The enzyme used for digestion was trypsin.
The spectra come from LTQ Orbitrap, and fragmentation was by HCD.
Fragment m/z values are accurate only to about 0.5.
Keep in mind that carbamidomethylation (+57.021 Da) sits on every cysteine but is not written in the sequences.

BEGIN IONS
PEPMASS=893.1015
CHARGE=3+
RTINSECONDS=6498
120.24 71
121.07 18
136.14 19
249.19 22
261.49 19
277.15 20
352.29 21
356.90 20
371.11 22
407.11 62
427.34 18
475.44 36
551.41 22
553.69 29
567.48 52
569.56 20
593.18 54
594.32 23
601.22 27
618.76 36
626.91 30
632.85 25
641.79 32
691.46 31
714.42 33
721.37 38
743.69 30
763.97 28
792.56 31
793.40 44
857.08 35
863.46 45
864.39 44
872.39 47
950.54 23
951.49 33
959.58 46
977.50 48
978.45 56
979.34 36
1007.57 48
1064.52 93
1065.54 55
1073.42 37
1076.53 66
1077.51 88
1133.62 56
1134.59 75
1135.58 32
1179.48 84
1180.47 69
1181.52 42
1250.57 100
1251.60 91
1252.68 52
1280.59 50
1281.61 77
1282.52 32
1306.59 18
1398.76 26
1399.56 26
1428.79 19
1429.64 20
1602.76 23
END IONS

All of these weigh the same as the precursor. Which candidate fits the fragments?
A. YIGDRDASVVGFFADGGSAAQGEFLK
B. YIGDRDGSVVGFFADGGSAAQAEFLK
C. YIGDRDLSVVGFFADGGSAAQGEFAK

Candidate A: YIGDRDASVVGFFADGGSAAQGEFLK. Count of matched b and y ions: 21 for A, 8 for B and 5 for C.

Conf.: 99%
Peaks accounted for:
  120.24 imm F
  136.14 imm Y
  249.19 a(2)
  277.15 b(2)
  407.11 y(3)
  567.48 b(11)^2
  593.18 y(5)
  594.32 y(5) isotope
  714.42 b(13)^2
  721.37 y(6)
  743.69 y(22)^3
  763.97 y(15)-H2O^2
  792.56 y(7) or y(16)-H2O^2
  863.46 y(8)
  950.54 y(9)
  977.50 b(9)
  1007.57 y(10)
  1064.52 y(11)
  1065.54 y(11) isotope
  1076.53 b(10)
  1133.62 b(11)
  1179.48 y(12)
  1180.47 y(12) isotope
  1250.57 y(13)
  1251.60 y(13) isotope
  1280.59 b(12)